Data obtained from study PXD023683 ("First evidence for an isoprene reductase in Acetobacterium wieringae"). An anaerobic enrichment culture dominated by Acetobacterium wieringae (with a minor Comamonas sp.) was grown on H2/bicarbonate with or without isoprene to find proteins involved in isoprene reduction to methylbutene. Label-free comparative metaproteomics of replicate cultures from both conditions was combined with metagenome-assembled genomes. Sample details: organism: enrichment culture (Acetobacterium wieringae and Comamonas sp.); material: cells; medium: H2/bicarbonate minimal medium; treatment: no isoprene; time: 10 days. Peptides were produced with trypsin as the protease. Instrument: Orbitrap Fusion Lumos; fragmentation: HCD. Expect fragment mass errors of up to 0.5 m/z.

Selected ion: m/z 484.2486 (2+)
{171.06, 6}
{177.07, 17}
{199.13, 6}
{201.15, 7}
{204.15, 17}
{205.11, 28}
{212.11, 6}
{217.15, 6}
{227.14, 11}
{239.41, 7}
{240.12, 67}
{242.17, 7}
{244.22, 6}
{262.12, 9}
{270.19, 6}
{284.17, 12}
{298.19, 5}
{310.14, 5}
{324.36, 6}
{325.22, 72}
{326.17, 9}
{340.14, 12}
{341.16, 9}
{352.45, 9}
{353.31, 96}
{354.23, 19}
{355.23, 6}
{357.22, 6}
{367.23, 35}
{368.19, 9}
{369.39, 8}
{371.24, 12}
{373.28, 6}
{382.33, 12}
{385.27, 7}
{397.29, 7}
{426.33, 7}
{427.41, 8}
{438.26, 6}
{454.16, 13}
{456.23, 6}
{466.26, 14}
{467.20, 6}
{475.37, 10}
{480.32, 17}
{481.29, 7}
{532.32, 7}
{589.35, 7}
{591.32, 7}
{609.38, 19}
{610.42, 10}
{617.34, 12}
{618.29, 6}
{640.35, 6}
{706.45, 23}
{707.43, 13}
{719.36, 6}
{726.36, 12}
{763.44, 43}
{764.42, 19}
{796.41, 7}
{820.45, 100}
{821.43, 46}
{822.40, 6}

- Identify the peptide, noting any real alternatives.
  FGGPELYGK (99%)

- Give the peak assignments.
  820.45 → y8
763.44 → y7
367.23 → y3
205.11 → b2
706.45 → y6
609.38 → y5
480.32 → y4
177.07 → a2
204.15 → y2
707.43 → y6 isotope
382.33 → y7++
475.37 → precursor-H2O++
610.42 → y5 isotope
262.12 → b3
368.19 → y3 isotope
481.29 → y4 isotope
591.32 → y5-H2O
244.22 → b3-H2O

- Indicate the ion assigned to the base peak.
  Ion y8 is the peak at m/z 820.45: the last 8 residues (GGPELYGK), charge 1+.

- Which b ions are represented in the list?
  b2 and b3.

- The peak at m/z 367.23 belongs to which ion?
  m/z 367.23 is labelled y3, which refers to the last 3 residues (YGK), charge 1+.

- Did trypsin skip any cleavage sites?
  Zero missed sites.